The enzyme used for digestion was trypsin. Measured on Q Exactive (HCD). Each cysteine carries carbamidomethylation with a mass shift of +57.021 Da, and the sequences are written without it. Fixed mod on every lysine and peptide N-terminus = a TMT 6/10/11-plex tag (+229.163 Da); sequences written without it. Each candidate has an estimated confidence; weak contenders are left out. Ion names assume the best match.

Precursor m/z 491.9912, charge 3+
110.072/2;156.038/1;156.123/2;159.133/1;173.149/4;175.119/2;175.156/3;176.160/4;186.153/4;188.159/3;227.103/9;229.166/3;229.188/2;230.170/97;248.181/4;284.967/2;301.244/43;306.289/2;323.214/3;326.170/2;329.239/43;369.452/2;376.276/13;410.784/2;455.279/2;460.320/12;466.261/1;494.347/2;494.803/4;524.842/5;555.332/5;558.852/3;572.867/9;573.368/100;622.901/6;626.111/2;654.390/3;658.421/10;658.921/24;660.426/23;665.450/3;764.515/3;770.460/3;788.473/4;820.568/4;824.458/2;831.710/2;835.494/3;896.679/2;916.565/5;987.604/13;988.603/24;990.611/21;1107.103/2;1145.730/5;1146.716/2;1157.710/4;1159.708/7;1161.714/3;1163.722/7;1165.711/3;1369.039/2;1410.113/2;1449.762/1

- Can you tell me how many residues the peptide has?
  Its length is 7 residues.

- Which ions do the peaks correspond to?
  y1 +K (376.276); y3 +SK (820.568); y3²⁺ (410.784); y4²⁺ +V (460.320); y5²⁺ +E (524.842); y6 +P (1145.730); y6²⁺ (573.368); b1 +V (329.239); b3 +PE (555.332); a1 (301.244); internal-PE (227.103); internal-PEV (326.170); internal-PEVSK (770.460); whole tag (230.170); y6 M+1 (1146.716)

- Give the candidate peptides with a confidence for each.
  VPEVSKK
Confidence in the match: 98%

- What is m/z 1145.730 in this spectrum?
  m/z 1145.730, ion y6, the last 6 residues (PEVSKK), charge 1+.

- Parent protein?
  Titin (Ttn, A2ASS6), residues 10092 to 10098.

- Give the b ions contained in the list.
  b1 and b3.